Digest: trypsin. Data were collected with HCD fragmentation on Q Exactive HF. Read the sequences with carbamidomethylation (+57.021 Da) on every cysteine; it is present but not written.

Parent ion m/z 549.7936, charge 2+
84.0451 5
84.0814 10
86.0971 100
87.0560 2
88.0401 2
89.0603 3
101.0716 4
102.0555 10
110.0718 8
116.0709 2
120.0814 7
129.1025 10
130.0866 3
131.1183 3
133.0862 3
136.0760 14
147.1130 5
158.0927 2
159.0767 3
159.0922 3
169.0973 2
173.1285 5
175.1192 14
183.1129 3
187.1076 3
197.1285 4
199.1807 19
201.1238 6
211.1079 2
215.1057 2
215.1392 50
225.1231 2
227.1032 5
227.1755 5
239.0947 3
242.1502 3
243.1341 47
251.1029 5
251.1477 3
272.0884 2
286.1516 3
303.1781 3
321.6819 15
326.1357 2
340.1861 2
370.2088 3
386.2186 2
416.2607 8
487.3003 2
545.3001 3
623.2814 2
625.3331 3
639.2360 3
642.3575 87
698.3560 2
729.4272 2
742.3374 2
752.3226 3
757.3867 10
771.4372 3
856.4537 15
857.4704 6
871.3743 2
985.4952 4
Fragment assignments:
  84.0451 imm E-H2O
  86.0971 imm L/I
  88.0401 imm D
  101.0716 imm Q
  102.0555 imm E
  158.0927 y1-NH3
  175.1192 y1
  201.1238 a2
  211.1079 b2-H2O
  215.1392 internal-EI-CO
  225.1231 internal-EI-H2O
  227.1032 internal-PE
  242.1502 internal-IQ
  243.1341 internal-EI
  286.1516 y2-NH3
  303.1781 y2
  321.6819 y5²⁺
  340.1861 internal-PEI
  416.2607 y3
  545.3001 y4
  625.3331 y5-NH3
  642.3575 y5
  757.3867 y6
Ranking:
- VEIDPEIQR | 99%
Mods: none | Molecular formula: C47H79N13O17 | Error: +0.9 ppm | Matched intensity: 67% | Measured neutral mass: 1097.573 Da | Order taken from the database: V1-I3